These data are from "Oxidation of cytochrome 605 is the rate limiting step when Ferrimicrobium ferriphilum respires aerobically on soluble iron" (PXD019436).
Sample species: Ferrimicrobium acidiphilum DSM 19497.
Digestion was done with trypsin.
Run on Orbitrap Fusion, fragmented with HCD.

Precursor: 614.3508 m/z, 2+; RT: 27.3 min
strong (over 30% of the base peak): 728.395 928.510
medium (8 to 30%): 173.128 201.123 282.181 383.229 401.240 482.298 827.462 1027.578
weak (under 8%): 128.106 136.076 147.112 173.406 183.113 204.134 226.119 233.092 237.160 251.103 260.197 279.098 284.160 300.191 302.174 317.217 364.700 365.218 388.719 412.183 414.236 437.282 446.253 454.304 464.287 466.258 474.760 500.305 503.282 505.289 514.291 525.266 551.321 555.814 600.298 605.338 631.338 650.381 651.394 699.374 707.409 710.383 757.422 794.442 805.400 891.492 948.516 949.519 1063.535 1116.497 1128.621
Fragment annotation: y1 +K 147.11, y2 +G 204.13, y3 +L 317.22, y4 +E 446.25, y5 +G 503.28, y6 +Q 631.34, y7 +P 728.40, y7^2 364.70, y8 +V 827.46, y8^2 414.24, y9 +T 928.51, y10 +V 1027.58, y10^2 514.29, y11 +T 1128.62, b2 +VT 201.12, b3 +V 300.19, b4 +T 401.24, b5 +V 500.31, y7-H2O 710.38, y10-H2O^2 505.29, y11-H2O^2 555.81, b2-H2O 183.11, b3-H2O 282.18, b4-H2O 383.23, b5-H2O 482.30, b7-H2O 707.41, a2 173.13, precursor-H2O^2 605.34, internal PQ 226.12, internal PQGE 412.18, internal PQGEL 525.27
First choice: VTVTVPQGELGK
Probability correct: 99%
Calculated mass: 1226.6871 Da
Precursor error: -0.0 ppm
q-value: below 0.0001
Protein: Uncharacterized protein (FEAC_07620, A0A0D8FVL6)
Location: 79-90